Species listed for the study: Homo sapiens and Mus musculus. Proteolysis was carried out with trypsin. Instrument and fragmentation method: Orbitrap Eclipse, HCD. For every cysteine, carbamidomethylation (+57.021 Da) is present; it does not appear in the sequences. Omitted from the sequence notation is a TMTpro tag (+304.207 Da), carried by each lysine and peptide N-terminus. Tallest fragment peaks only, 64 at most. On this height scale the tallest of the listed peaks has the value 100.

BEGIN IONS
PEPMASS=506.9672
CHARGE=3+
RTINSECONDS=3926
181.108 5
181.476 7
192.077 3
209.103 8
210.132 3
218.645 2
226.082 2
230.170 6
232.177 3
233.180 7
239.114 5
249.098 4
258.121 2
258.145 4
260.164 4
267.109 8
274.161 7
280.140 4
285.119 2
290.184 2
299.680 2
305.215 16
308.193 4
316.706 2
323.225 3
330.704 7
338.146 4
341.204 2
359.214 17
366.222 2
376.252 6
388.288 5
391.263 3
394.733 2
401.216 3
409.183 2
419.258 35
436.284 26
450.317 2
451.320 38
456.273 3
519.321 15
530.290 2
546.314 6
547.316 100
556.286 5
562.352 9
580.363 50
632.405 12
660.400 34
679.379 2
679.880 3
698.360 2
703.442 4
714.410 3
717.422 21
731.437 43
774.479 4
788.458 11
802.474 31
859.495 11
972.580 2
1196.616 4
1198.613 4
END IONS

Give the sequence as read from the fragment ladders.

Charge 3+ and m/z 506.9672 put the neutral mass of the precursor at 1517.880 Da.

y series | from C-terminus | start H2O + H+ (19.018):
y1 451.320: +432.302 = K(+304.21)
y2 580.363: +129.043 = E
y3 717.422: +137.059 = H
y4 788.458: +71.036 = A
y5 859.495: +71.037 = A
y6 972.580: +113.085 = L/I
Step from the final y ion to the whole peptide (MH+): 546.31 = maybe N + Q, after taking off the terminal +304.21; order not shown

Start at 1.007 (a proton) and follow the b series from the N-terminus:
b1 419.258: +418.251 = N with the terminal +304.21
b2 547.316: +128.058 = Q
b3 660.400: +113.084 = L/I
b4 731.437: +71.037 = A
b5 802.474: +71.037 = A
Difference between MH+ less water and the last b ion: 698.40 = residues left unassigned

Calculated mass 1517.881 Da; matched peptide NQIAAHEK. The masses do not tell L from I, so that choice is not read from the ladders.

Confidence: 99%
Labelled peaks:
181.108 → int. AH-CO
209.103 → int. AH
239.114 → int. HE-CO
249.098 → int. HE-H2O
267.109 → int. HE
280.140 → int. AAH
305.215 → cleaved tag
338.146 → int. AHE
359.214 → y3++
391.263 → a1
394.733 → y4++
409.183 → int. AAHE
419.258 → b1
451.320 → y1
519.321 → a2
530.290 → b2-NH3
547.316 → b2
562.352 → y2-H2O
580.363 → y2
632.405 → a3
660.400 → b3
703.442 → a4
714.410 → b4-NH3
717.422 → y3
731.437 → b4
774.479 → a5
788.458 → y4
802.474 → b5
859.495 → y5
972.580 → y6